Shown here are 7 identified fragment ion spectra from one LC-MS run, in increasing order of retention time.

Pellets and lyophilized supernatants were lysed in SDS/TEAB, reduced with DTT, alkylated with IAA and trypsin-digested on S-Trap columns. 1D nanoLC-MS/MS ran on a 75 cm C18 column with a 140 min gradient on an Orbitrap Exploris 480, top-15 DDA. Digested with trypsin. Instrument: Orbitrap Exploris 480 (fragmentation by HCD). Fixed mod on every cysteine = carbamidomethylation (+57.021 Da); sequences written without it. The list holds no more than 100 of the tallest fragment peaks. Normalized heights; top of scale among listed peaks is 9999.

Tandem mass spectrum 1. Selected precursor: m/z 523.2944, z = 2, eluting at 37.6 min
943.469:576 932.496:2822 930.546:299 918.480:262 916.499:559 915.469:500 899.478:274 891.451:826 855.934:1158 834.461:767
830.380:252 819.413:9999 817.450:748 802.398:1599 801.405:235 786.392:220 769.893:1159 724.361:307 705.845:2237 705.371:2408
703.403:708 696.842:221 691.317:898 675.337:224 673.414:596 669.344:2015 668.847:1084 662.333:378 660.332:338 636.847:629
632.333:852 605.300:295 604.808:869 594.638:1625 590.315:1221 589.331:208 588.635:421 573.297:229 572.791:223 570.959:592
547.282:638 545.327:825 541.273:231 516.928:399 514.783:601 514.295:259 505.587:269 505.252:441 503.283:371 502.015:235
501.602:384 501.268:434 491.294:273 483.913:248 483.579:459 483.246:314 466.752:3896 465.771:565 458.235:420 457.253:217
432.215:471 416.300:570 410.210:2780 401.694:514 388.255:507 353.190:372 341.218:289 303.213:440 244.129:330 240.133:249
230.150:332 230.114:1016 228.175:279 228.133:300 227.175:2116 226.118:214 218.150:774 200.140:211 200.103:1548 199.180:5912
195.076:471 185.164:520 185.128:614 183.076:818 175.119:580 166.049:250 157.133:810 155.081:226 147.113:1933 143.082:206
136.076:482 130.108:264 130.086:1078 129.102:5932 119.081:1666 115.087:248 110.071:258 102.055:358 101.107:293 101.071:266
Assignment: ILNCEIRK, near certain
Chemical formula: C44H80N14O13S
Assignments: {"101.107": "immonium K", "102.055": "immonium E", "129.102": "y1-H2O", "130.086": "y1-NH3", "147.113": "y1", "199.180": "a2", "200.140": "int. LN-CO", "227.175": "b2", "228.133": "int. LN", "303.213": "y2", "341.218": "b3", "353.190": "y5²⁺", "401.694": "y6-NH3²⁺", "410.210": "y6²⁺", "416.300": "y3", "458.235": "y7-NH3²⁺", "466.752": "y7²⁺", "514.783": "prec-NH3²⁺", "705.371": "y5", "801.405": "y6-H2O", "819.413": "y6", "899.478": "b7", "915.469": "y7-NH3", "932.496": "y7"}

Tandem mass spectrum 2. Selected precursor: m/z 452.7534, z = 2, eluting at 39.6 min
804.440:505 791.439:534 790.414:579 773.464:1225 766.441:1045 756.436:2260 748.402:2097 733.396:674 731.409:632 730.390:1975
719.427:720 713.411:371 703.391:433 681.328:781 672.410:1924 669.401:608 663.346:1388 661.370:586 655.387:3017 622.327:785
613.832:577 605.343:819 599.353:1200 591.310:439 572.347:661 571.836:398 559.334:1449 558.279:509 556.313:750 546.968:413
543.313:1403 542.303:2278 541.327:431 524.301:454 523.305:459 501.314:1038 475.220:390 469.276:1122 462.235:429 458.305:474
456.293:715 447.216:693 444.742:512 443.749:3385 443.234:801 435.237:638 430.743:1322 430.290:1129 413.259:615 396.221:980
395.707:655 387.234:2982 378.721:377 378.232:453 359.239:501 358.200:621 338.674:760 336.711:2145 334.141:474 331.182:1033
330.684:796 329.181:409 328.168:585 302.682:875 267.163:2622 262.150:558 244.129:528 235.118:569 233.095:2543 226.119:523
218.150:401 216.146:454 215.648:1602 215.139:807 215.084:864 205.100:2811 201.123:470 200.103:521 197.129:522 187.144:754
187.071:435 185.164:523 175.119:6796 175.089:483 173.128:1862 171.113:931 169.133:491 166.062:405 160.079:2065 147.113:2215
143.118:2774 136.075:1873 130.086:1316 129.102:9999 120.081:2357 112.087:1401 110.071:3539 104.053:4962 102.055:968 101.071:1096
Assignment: MTIEVRR, very likely
Chemical formula: C37H69N13O11S
Protein match: Aspartate--tRNA ligase (aspS, A0A6N2XLR9)
Assignments: {"102.055": "immonium E", "104.053": "immonium M", "112.087": "immonium R-NH3", "175.119": "y1", "205.100": "a2", "215.084": "b2-H2O", "233.095": "b2", "328.168": "b3-H2O", "336.711": "y5²⁺", "378.232": "y6-H2O²⁺", "378.721": "y6-NH3²⁺", "387.234": "y6²⁺", "413.259": "y3-NH3", "430.290": "y3", "443.749": "prec-H2O²⁺", "475.220": "b4", "541.327": "y4-H2O", "542.303": "y4-NH3", "559.334": "y4", "655.387": "y5-NH3", "672.410": "y5", "730.390": "b6", "756.436": "y6-NH3", "773.464": "y6"}

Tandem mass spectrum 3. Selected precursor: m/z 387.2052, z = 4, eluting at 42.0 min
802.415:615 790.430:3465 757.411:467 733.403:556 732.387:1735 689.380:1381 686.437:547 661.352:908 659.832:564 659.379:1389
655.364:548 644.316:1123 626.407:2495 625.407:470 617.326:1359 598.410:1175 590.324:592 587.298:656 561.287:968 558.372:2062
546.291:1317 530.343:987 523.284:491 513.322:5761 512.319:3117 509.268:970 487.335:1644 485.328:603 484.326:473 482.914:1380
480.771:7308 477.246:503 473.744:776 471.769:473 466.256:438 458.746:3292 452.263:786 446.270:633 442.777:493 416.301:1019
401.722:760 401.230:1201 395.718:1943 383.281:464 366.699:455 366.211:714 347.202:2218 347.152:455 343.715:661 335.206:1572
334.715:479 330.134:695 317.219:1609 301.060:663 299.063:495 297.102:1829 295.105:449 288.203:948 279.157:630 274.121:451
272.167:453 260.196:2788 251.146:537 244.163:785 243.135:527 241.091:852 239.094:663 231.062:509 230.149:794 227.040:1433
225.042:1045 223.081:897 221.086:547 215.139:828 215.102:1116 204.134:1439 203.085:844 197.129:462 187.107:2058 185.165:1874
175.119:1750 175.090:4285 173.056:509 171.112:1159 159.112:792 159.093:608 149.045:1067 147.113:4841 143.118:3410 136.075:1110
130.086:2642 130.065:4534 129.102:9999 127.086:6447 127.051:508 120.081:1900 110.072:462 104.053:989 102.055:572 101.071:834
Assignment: VKDWTDDQAAKIR, very likely
Chemical formula: C67H108N20O22
Assignments: {"101.071": "immonium Q", "159.093": "immonium W", "175.119": "y1", "288.203": "y2", "335.206": "y6-NH3²⁺", "343.715": "y6²⁺", "401.230": "y7²⁺", "416.301": "y3", "458.746": "y8²⁺", "482.914": "y12³⁺", "487.335": "y4", "509.268": "y9²⁺", "558.372": "y5", "659.832": "y11²⁺", "686.437": "y6"}

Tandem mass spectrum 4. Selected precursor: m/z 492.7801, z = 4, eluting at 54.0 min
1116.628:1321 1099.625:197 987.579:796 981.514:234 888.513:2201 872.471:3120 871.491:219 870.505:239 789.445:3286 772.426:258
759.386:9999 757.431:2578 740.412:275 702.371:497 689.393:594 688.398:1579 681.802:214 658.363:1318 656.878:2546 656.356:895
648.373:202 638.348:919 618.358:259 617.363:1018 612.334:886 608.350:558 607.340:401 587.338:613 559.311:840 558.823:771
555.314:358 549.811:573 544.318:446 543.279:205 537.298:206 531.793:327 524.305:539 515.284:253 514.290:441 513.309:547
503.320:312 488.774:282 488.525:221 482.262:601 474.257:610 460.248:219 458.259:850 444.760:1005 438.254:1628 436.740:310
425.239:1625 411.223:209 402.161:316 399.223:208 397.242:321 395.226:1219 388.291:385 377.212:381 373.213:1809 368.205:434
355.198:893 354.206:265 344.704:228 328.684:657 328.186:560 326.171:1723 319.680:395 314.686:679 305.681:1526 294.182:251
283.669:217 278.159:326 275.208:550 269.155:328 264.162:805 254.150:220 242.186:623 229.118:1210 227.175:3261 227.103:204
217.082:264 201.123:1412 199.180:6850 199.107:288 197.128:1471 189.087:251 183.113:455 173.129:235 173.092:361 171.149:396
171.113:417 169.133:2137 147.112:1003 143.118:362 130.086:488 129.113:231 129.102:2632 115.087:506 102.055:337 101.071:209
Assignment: LKDTPTPVEVVTANDIKK, near certain
Chemical formula: C87H150N22O29
Assignments: {"102.055": "immonium E", "129.102": "y1-H2O", "130.086": "y1-NH3", "147.112": "y1", "242.186": "b2", "269.155": "b5-H2O²⁺", "275.208": "y2", "278.159": "b5²⁺", "319.680": "b6-H2O²⁺", "326.171": "int. PVE", "328.186": "int. VEV", "328.684": "b6²⁺", "344.704": "y6²⁺", "368.205": "b7-H2O²⁺", "377.212": "b7²⁺", "388.291": "y3", "395.226": "y7²⁺", "402.161": "int. TAND", "425.239": "int. PVEV", "438.254": "y12³⁺", "444.760": "y8²⁺", "458.259": "b4", "482.262": "b9-H2O²⁺", "488.525": "prec-NH3⁴⁺", "488.774": "prec-NH3⁴⁺ isotope", "503.320": "y4", "524.305": "int. PVEVV", "531.793": "b10-H2O²⁺", "537.298": "b5-H2O", "549.811": "y10-H2O²⁺", "555.314": "b5", "558.823": "y10²⁺", "608.350": "y11²⁺", "617.363": "y5", "638.348": "b6-H2O", "648.373": "y12-NH3²⁺", "656.356": "b6", "656.878": "y12²⁺", "688.398": "y6", "772.426": "y7-NH3", "789.445": "y7", "870.505": "y8-H2O", "871.491": "y8-NH3", "888.513": "y8", "981.514": "b9", "987.579": "y9", "1116.628": "y10"}
Probable co-eluting peptide: ILGDITPEK [z=2] - b2 227.175, b4 399.223, y4 474.257, y5 587.338, y6 702.371, y7 759.386, y8 872.471

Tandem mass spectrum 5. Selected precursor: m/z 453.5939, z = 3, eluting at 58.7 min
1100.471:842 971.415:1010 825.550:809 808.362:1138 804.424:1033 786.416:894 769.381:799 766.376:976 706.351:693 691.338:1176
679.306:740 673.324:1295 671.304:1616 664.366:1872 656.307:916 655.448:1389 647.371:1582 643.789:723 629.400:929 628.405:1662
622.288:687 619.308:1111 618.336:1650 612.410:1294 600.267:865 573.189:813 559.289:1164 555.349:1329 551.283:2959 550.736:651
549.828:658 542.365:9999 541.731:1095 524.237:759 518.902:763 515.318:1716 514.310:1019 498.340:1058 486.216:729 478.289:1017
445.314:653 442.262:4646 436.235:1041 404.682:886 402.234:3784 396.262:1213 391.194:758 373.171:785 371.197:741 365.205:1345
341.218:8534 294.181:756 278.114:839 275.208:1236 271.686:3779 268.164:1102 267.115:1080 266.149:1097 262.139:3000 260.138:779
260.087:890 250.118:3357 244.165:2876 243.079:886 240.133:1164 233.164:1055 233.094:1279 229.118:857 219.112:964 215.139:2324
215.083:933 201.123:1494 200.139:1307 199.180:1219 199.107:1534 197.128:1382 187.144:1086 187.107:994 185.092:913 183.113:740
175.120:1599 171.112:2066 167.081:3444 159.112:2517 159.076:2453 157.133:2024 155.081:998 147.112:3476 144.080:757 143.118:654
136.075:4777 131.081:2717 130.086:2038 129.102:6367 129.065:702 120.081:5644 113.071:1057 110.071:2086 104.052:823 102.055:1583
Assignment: EKYGVNLLTPPK, near certain
Chemical formula: C63H103N15O18
Assignments: {"102.055": "a1", "129.102": "y1-H2O", "130.086": "y1-NH3", "136.075": "immonium Y", "147.112": "y1", "171.112": "y3²⁺", "240.133": "b2-H2O", "244.165": "y2", "341.218": "y3", "442.262": "y4", "555.349": "y5", "559.289": "b5-H2O", "673.324": "b6-H2O", "691.338": "b6", "786.416": "b7-H2O", "804.424": "b7"}
Probable co-eluting peptide: ASVEYHFFDDK [z=3] - b2 159.076, y2 262.139, y4 524.237, y5 671.304, y6 808.362, y8 1100.471

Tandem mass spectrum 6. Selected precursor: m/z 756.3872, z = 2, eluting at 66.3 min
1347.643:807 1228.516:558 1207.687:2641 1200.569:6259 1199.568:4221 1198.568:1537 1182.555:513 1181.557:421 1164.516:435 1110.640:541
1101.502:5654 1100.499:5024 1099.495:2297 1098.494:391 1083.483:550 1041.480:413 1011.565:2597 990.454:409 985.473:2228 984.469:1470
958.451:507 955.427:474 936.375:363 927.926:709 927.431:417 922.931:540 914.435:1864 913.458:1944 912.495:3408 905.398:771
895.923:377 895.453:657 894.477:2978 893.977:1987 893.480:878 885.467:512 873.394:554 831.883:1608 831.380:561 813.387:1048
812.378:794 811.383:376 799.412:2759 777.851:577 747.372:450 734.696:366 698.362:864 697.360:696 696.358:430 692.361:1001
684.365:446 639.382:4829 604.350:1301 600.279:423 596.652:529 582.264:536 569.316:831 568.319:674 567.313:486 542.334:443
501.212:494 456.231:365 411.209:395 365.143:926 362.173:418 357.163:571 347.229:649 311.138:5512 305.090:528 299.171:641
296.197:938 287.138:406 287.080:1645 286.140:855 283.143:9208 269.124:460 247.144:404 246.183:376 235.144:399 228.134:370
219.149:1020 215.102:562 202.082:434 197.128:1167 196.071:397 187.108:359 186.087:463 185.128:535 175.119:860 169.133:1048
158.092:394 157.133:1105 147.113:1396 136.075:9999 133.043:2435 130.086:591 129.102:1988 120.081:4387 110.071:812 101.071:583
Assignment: GSCPVVLCPPGAGIK, near certain
Chemical formula: C65H110N18O19S2
Assignments: {"129.102": "y1-H2O", "130.086": "y1-NH3", "133.043": "immonium C(cam)", "147.113": "y1", "287.080": "b3-H2O", "305.090": "b3", "501.212": "b5", "542.334": "y6", "600.279": "b6", "604.350": "y12²⁺", "639.382": "y7", "684.365": "y13²⁺", "799.412": "y8", "873.394": "b8", "912.495": "y9", "1011.565": "y10", "1110.640": "y11", "1207.687": "y12", "1347.643": "b14-H2O"}

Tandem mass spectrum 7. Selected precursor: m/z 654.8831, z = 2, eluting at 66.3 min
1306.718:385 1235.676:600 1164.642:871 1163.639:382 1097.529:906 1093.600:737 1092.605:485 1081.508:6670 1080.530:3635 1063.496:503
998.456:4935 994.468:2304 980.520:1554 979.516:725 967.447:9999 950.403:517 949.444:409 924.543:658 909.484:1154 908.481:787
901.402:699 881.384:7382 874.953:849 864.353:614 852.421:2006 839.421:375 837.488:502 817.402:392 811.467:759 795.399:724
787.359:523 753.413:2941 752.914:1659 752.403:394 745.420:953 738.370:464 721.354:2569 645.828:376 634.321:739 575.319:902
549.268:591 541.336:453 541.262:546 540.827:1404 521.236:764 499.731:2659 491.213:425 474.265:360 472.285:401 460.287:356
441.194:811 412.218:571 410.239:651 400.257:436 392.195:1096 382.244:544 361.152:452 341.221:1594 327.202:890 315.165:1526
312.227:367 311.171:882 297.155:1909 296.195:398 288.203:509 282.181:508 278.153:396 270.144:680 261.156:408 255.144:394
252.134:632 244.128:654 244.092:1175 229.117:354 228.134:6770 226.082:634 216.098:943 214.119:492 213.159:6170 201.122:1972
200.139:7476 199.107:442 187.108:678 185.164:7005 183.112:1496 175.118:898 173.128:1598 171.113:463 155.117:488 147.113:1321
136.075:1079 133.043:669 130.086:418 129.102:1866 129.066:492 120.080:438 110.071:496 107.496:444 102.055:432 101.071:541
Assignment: IDRLPIELSPR, very likely
Chemical formula: C58H101N17O17
Assignments: {"102.055": "immonium E", "175.118": "y1", "201.122": "a2", "229.117": "b2", "255.144": "y2-NH3", "410.239": "b7-H2O²⁺", "472.285": "y4", "540.827": "y9²⁺", "811.467": "y7", "837.488": "b7", "924.543": "y8"}
Probable co-eluting peptide: IVNEPTAAALAYGIDKANK [z=3] - y1 147.113, b2 213.159, y2 261.156, b3 327.202, y4 460.287, y7 745.420, y8 908.481, y9 979.516, y10 1092.605, y11 1163.639